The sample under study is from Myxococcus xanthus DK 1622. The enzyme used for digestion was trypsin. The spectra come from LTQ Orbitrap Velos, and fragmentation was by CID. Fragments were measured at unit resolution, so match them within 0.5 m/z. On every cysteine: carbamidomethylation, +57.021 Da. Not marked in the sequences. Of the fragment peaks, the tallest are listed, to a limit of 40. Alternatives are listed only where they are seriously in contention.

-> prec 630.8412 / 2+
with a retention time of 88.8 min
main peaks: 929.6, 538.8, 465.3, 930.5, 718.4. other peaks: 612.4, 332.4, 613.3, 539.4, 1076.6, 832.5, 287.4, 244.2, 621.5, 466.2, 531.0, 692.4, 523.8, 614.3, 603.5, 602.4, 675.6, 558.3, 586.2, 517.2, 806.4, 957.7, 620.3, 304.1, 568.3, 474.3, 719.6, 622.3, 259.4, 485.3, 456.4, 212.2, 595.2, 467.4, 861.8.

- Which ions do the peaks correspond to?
  332.4  b3
465.3  y8(2+)
474.3  y4
538.8  y9(2+)
603.5  y5-18
612.4  a6
621.5  y5
718.4  y6
719.6  y6 isotope
832.5  y7
929.6  y8
930.5  y8 isotope
957.7  b9
1076.6  y9

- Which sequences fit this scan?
  AIFPNPFGIER
Reliability: very high, 99%

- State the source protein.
  NADH dehydrogenase I, L subunit (MXAN_1082, Q1DDD1), residues 70 to 80.

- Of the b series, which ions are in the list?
  b3 and b9.

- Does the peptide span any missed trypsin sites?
  Missed cleavages: none.